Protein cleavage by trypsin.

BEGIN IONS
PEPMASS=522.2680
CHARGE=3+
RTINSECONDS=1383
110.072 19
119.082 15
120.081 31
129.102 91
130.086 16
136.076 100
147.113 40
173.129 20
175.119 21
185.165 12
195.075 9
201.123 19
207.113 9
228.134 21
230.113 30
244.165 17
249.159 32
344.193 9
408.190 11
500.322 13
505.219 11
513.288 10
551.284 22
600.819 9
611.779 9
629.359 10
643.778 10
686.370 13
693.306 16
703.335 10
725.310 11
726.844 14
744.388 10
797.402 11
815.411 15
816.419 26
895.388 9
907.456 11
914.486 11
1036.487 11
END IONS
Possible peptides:
* TQVTVEYDEAGKPK [99%]
Elemental formula: C68H109N17O25
Calculated monoisotopic mass: 1563.7781 Da
Bond coverage: 8 of 13
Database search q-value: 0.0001
Neutral mass: 1563.782 Da
Residues the ladder does not order: T1-Q2, V3-V5, A10-K12
Peaks accounted for:
ion	m/z
y1	147.113
y2	244.165
y5	500.322
y6	629.359
y7	744.388
y8	907.456
y9	1036.487
b2	230.113
y1-H2O	129.102
y1-NH3	130.086
immonium Y	136.076